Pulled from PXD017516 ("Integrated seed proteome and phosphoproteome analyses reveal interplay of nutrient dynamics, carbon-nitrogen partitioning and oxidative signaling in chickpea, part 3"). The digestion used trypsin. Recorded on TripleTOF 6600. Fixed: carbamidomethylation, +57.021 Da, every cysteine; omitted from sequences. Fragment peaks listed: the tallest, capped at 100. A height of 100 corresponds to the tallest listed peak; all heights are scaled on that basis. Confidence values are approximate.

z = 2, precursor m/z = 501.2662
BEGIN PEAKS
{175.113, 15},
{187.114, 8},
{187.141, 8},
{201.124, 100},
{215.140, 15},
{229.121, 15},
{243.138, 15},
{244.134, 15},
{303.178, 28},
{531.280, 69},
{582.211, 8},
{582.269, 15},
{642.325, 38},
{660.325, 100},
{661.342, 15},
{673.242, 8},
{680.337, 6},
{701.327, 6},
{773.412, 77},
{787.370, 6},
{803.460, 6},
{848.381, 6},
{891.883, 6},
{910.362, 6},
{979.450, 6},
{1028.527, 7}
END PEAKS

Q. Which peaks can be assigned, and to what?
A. 201.12 is a2+; 229.12 is b2+; 303.18 is y2+; 531.28 is y4+; 582.27 is b5-H2O+; 642.33 is y5-H2O+; 660.33 is y5+; 773.41 is y6+

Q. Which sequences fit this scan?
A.
1) EVIEEVQR (confidence 98%)

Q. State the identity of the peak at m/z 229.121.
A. The ion observed at m/z 229.121 is b2+. It represents the first 2 residues (EV), charge 1+.

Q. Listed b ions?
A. b2.

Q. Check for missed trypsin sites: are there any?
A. Missed cleavages: none.

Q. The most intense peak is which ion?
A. At m/z 201.124 the ion is a2+, which denotes the first 2 residues (EV), charge 1+, minus CO.